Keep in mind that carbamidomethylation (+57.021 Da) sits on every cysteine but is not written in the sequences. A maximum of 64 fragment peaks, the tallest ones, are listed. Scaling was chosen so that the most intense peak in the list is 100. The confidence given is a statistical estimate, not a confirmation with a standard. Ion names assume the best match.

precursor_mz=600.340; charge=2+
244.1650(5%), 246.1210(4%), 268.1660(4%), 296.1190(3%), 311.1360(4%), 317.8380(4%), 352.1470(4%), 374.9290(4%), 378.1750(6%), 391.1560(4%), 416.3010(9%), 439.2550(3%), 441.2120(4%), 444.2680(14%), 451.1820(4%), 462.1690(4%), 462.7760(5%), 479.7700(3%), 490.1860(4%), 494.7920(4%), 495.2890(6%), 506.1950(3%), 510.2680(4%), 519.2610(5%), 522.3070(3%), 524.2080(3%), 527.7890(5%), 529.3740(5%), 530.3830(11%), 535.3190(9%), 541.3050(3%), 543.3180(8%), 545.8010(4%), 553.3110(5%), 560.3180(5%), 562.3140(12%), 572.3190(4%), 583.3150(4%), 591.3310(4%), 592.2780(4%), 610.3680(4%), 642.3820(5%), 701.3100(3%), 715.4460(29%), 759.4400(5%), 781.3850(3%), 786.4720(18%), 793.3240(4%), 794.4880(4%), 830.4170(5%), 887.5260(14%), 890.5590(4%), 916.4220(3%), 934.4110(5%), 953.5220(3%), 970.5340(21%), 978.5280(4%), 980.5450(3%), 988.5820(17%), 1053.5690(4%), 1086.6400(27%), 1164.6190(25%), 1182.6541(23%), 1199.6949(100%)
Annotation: 416.3010 (y3), 529.3740 (y4), 715.4460 (y6), 786.4720 (y7), 887.5260 (y8), 444.2680 (y8++), 988.5820 (y9), 494.7920 (y9++), 543.3180 (y10++), 1053.5690 (b10), 296.1190 (b3-NH3), 591.3310 (prec-H2O++)
Proposed sequence: NPTTADALLRK, probability 99%
Mods: none | Elemental formula: C51H90N16O17 | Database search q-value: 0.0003 | Organism: Flavobacterium johnsoniae | Neutral mass: 1198.665 Da

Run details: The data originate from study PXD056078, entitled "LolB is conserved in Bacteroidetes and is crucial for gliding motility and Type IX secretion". The sample under study is from Flavobacterium johnsoniae. Cleavage enzyme: trypsin. The instrument was timsTOF Pro.